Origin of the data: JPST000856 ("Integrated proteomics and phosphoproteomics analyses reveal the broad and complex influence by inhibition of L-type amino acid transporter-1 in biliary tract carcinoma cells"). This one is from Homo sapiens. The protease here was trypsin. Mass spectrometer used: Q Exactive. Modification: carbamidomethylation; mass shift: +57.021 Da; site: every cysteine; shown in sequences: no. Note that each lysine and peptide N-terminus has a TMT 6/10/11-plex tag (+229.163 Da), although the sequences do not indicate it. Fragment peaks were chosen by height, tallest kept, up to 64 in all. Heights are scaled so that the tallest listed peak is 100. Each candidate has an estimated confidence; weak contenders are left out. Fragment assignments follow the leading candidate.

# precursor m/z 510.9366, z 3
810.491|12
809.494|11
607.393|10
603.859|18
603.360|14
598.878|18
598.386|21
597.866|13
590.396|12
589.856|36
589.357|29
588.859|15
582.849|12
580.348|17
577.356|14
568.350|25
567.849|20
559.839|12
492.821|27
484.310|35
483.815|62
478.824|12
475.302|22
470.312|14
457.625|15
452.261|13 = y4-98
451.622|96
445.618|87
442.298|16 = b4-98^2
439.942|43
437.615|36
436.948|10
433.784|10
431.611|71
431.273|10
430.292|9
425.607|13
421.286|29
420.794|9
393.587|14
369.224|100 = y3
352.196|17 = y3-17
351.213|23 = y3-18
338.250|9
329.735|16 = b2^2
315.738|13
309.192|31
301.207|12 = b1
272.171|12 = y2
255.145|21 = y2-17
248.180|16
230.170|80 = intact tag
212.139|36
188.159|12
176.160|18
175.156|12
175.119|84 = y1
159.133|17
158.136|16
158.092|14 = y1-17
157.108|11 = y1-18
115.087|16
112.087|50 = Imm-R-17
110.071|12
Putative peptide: AKS(ph)RT(ph)PPR
Assignment confidence: very high, 99%
Precursor mass error: -0.4 ppm; Intensity explained: 29%; Bonds covered: 5 of 7; Protein match: Serine/arginine repetitive matrix protein 2 (SRRM2, Q9UQ35); Protein positions: 806-813; Protein's organism: Homo sapiens; Measured neutral mass: 1529.788 Da